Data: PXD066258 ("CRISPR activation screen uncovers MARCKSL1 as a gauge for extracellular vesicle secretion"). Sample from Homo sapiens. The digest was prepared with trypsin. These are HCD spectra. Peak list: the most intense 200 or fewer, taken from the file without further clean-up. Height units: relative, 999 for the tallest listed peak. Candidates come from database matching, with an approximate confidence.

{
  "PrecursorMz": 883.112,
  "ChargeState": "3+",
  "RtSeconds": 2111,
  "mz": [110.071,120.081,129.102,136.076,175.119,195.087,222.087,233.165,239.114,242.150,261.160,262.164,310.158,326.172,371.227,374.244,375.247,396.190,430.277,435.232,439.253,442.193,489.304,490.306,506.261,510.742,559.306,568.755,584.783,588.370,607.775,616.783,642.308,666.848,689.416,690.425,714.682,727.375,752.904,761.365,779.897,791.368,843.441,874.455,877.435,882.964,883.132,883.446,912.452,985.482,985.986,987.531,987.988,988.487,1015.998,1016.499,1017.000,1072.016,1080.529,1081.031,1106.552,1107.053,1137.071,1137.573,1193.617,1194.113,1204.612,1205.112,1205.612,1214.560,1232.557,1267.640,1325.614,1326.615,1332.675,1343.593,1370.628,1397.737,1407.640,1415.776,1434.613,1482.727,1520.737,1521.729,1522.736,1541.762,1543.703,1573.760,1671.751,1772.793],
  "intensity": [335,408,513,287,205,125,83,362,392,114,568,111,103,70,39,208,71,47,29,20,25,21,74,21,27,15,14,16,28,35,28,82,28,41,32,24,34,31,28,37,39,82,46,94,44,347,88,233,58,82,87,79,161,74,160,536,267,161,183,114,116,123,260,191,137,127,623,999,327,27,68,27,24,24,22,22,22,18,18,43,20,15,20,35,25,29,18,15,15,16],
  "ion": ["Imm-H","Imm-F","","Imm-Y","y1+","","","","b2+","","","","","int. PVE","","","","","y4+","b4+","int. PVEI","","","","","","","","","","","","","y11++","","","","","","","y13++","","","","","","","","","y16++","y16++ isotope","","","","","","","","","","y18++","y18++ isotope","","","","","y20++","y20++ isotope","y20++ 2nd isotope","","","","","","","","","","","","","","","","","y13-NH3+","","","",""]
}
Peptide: THPVEIFYTPEPERDYLEAAIR selected as M+1
Assignment confidence: 90%
Other possibilities: none
Modifications: none
Calculated monoisotopic mass: 2645.3126 Da
Explained intensity: 38%
Bonds covered: 7 of 21
Observed mass: 2646.314 Da (M+1 peak)